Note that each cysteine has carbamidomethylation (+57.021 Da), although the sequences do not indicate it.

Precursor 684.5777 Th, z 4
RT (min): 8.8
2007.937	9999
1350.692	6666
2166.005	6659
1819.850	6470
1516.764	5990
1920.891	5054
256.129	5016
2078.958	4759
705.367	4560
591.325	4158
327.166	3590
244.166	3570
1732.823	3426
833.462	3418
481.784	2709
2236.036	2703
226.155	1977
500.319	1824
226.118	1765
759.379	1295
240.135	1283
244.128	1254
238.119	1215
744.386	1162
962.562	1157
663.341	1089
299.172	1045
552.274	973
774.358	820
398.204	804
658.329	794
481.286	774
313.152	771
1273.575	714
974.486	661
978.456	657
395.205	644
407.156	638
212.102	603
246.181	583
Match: SPAAATASASTSSEPKTESTEEDKQPK [0.99]
Calculated mass: 2734.2781 Da; Error: +1.3 ppm; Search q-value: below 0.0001; Order not shown by the fragments: S1-A3, T6-A7, S13-E14, P15-S19, T20-E21, E22-D23, K24-Q25, P26-K27
Annotated peaks: 226.118 is int(QP), 226.155 is y2-H2O, 238.119 is b3-H2O, 240.135 is int(PAA), 244.128 is int(DK), 244.166 is y2, 256.129 is b3, 299.172 is y5-H2O^2+, 327.166 is b4, 398.204 is b5, 500.319 is y4, 552.274 is b7-H2O, 744.386 is y6, 974.486 is y8, 1273.575 is y11-H2O, 1516.764 is y13, 1732.823 is y15, 1819.850 is y16, 1920.891 is y17, 2007.937 is y18, 2078.958 is y19, 2166.005 is y20
Likely also present: GSFDKKNPVGYR (2+), giving 395.205 is y3, 407.156 is b4, 591.325 is y5, 663.341 is b6, 705.367 is y6, 833.462 is y7

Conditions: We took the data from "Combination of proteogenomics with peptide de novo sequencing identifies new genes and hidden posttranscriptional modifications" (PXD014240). Sample organism: Sordaria macrospora. Conditions of this sample: strain: R19027 (wild type); genotype: wild type; genome: PRJNA391581; material: mycelium; time: 7 days; medium: BMM liquid medium; method: trypsin digestion, pH 8. For digestion, trypsin was used.